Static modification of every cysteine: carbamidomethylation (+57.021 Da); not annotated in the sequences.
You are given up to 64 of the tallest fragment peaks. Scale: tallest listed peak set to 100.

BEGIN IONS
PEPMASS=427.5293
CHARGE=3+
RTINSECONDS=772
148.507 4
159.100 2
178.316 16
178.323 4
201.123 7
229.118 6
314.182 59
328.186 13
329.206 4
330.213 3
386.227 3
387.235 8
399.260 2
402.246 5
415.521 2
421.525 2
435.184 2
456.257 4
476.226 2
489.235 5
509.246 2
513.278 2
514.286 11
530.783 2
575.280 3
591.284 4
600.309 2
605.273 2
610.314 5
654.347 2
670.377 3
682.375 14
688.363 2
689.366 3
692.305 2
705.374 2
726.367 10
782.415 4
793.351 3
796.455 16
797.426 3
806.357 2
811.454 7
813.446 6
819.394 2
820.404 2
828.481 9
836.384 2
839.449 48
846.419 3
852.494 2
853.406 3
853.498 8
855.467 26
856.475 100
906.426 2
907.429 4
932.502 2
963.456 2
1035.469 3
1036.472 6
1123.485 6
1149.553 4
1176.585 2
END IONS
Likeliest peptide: AGCVAESTAVCR, 90%
PTMs: only the fixed ones
Chemical formula: C49H85N17O19S2
Monoisotopic mass: 1279.5649 Da
Precursor error: +0.9 ppm
Explained intensity: 6%
Bonds covered: 6 of 11
Source protein: IgGFc-binding protein (FCGBP, Q9Y6R7)
Position in protein: 462-473
Precursor neutral mass: 1279.566 Da
Order taken from the database: A1-A5, A9-V10
Matched peaks: c11 at 1123.485; z4 at 489.235; c8 at 793.351; p-H2O+++ at 421.525; z1 at 159.100; c7 at 692.305; c6 at 605.273; c10 at 963.456; c5 at 476.226; z7 at 806.357

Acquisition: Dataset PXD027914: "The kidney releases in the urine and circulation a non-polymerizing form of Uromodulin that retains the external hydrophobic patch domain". Organism: Homo sapiens. The sample: method: Orbitrap Fusion Lumos, trypsin digest, EThcD. The protease here was trypsin. Precursors were fragmented using EThcD.